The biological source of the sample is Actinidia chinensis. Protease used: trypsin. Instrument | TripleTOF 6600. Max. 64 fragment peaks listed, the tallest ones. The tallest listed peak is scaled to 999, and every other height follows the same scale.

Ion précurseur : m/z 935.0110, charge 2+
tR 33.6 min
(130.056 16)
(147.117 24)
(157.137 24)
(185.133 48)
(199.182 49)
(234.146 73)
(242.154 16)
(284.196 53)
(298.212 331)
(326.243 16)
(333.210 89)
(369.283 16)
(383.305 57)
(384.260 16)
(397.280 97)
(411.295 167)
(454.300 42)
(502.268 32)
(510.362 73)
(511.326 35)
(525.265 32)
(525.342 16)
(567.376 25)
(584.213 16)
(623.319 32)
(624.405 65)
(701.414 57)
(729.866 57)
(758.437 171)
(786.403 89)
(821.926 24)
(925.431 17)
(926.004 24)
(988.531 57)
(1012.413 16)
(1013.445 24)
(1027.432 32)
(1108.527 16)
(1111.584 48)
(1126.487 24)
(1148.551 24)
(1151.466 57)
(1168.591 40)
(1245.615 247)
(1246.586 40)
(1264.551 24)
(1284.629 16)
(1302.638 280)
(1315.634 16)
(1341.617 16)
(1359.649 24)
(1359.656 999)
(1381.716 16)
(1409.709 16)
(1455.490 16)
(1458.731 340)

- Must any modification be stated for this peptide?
  The answer is yes: carbamidomethylation on C9.

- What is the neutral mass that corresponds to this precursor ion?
  A neutral mass of 1868.007 Da follows from (m/z − 1.00728) × 2.

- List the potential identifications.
  IIALVGGPC(cam)TEGPGTIVSK
Match confidence: 0.99

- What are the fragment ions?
  199.182  a2
234.146  y2
284.196  int(ALV)
298.212  b3
333.210  y3
397.280  int(IALV)
411.295  b4
510.362  b5
567.376  b6
623.319  y12++
624.405  b7
701.414  y7
729.866  y15++
758.437  y8
786.403  y16++
821.926  y17++
926.004  prec-H2O++
988.531  y10
1111.584  b11
1148.551  y11
1168.591  b12
1245.615  y12
1284.629  y13-H2O
1302.638  y13
1359.656  y14
1458.731  y15

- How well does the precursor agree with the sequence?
  By calculation the m/z is 935.0111, which means an error of -0.2 ppm.